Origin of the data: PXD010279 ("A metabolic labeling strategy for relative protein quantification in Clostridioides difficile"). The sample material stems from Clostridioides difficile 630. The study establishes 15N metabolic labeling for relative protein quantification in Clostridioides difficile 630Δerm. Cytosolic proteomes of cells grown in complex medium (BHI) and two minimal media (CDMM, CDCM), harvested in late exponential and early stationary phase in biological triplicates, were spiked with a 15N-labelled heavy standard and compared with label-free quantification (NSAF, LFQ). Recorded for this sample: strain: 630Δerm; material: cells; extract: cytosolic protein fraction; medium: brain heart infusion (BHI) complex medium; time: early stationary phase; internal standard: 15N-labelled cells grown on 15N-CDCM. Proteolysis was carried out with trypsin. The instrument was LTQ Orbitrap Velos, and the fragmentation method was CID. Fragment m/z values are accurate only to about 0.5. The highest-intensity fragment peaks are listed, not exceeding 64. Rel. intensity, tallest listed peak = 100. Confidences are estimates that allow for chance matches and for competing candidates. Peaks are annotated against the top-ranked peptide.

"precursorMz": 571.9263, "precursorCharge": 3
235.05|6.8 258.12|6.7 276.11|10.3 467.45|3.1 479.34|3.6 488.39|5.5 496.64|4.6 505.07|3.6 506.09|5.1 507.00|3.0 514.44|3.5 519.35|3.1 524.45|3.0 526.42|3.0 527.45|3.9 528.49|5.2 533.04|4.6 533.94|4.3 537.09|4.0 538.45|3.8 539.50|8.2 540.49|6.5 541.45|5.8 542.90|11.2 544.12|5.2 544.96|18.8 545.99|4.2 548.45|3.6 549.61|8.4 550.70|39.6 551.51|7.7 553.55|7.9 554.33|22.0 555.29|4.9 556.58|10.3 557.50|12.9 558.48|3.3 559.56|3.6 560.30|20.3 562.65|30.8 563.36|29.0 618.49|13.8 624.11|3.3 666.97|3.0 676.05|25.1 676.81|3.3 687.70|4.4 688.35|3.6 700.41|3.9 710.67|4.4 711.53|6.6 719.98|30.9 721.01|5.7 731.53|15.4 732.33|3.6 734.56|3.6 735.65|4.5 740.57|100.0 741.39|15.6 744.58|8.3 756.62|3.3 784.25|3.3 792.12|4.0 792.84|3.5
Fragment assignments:
276.11	y2 +EK
544.96	y9 2+
618.49	y10 2+ +F
676.05	y11 2+ +D
740.57	y12 2+ +E
235.05	b2 +SM[Oxidation]
719.98	b12 2+
731.53	y12-H2O 2+
Match: SM[Oxidation]EDFINNIKDDEK, confident
Modifications: oxidation on M2
Precursor error: +0.4 ppm
Share of listed intensity explained: 35%
Organism: Clostridioides difficile
Neutral mass: 1712.757 Da
Residues whose order the peaks leave open: S1-M2, I6-D12, E13-K14